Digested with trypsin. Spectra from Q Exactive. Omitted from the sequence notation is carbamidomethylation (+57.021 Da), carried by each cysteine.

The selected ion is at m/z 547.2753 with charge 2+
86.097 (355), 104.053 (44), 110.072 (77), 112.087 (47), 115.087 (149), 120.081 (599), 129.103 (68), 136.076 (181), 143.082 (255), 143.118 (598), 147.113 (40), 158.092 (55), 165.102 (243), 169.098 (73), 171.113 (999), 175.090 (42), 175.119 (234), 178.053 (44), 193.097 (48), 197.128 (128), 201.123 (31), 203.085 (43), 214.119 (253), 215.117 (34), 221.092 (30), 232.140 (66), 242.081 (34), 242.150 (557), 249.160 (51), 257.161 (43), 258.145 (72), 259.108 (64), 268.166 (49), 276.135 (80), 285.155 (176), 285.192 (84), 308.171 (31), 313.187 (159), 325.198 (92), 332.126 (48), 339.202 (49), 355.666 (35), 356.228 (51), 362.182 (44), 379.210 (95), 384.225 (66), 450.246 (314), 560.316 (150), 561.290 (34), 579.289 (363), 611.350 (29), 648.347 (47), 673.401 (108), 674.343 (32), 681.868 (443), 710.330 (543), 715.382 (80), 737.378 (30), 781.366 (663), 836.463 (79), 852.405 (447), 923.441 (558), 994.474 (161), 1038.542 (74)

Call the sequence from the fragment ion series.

Given a precursor m/z of 547.2753 and a charge of 2+, the neutral mass equals 1092.536 Da.

The y-ion series, read from the C-terminus, with a start of 19.018 (water plus a proton):
y1 175.119: +156.101 = R
y2 232.140: +57.021 = G
y3 379.210: +147.070 = F
y4 450.246: +71.036 = A
y5 579.289: +129.043 = E
y6 710.330: +131.041 = M
y7 781.366: +71.036 = A
y8 852.405: +71.039 = A
y9 923.441: +71.036 = A
y10 994.474: +71.033 = A
From the last y ion to the intact peptide (MH+): 99.07 = V

Here is the b series, read from the N-terminus and starting from a proton (1.007):
b2 171.113: +170.106 = a gap that fits A + V, or G + L/I (order open)
b3 242.150: +71.037 = A
b4 313.187: +71.037 = A
b5 384.225: +71.038 = A

Matched peptide: VAAAAMEAFGR. Calculated mass: 1092.539 Da.

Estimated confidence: very strong, 99%
Ions assigned:
mz,ion
175.119,y(1)+
232.140,y(2)+
379.210,y(3)+
450.246,y(4)+
579.289,y(5)+
710.330,y(6)+
355.666,y(6)++
781.366,y(7)+
852.405,y(8)+
923.441,y(9)+
994.474,y(10)+
171.113,b(2)+
242.150,b(3)+
313.187,b(4)+
384.225,b(5)+
158.092,y(1)-NH3+
215.117,y(2)-NH3+
362.182,y(3)-NH3+
143.118,a(2)+
285.192,a(4)+
356.228,a(5)+
115.087,internal AA-CO
143.082,internal AA
175.090,internal AM-CO
203.085,internal AM
214.119,internal AAA
276.135,internal AFG
285.155,internal AAAA
332.126,internal AME
104.053,immonium M
112.087,immonium R-NH3
120.081,immonium F